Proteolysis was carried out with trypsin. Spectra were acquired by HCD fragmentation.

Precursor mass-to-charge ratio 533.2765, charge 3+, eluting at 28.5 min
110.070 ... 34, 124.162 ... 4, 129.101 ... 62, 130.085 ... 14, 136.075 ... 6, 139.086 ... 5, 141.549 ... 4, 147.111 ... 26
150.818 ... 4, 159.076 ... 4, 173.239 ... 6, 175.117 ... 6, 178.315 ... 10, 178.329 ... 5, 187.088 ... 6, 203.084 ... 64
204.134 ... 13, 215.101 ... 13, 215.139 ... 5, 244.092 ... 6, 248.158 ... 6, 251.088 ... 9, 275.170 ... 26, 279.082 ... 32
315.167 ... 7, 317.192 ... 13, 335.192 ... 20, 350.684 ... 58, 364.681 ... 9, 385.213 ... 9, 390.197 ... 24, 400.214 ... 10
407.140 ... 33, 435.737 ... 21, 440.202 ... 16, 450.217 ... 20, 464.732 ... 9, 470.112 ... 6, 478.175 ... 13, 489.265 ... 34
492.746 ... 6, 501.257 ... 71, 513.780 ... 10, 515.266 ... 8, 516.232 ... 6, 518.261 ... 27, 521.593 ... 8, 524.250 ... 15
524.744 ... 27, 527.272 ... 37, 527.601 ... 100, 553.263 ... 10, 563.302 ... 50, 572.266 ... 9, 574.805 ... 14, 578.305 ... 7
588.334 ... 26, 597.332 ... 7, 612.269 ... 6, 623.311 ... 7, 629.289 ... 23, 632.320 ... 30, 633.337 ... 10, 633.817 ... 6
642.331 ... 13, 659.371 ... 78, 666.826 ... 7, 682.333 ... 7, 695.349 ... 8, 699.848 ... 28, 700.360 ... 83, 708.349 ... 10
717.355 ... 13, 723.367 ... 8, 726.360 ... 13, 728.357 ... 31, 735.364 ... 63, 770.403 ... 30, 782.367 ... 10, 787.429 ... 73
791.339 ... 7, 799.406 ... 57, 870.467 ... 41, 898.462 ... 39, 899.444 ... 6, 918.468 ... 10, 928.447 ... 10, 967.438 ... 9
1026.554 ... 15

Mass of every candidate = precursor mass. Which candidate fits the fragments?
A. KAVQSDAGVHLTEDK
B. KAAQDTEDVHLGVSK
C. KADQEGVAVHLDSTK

Choice C (KADQEGVAVHLDSTK). For the b and y ions, the match counts are 8 for A, 4 for B and 26 for C.

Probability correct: 0.99
Peak annotations: y1 +K at 147.111, y2 +T at 248.158, y3 +S at 335.192, y4 +D at 450.217, y5 +L at 563.302, y6 +H at 700.360, y6++ at 350.684, y7++ +V at 400.214, y8 +A at 870.467, y8++ at 435.737, y10 +GV at 1026.554, y10++ at 513.780, y11++ +E at 578.305, y12++ +Q at 642.331, y13++ +D at 699.848, y14++ +A at 735.364, b3 +KAD at 315.167, b5 +QE at 572.266, b6 +G at 629.289, b7 +V at 728.357, b7++ at 364.681, b9 +AV at 898.462, b10++ +H at 518.261, b11++ +L at 574.805, b12++ +D at 632.320, b14++ +ST at 726.360, y1-H2O at 129.101, y1-NH3 at 130.085, y12-NH3++ at 633.817, b6-NH3 at 612.269, b8-NH3 at 782.367, b12-H2O++ at 623.311, b13-H2O++ at 666.826, b14-H2O++ at 717.355, precursor-H2O+++ at 527.272, precursor-NH3+++ at 527.601, precursor++ at 799.406, int. DQ at 244.092, immonium H at 110.070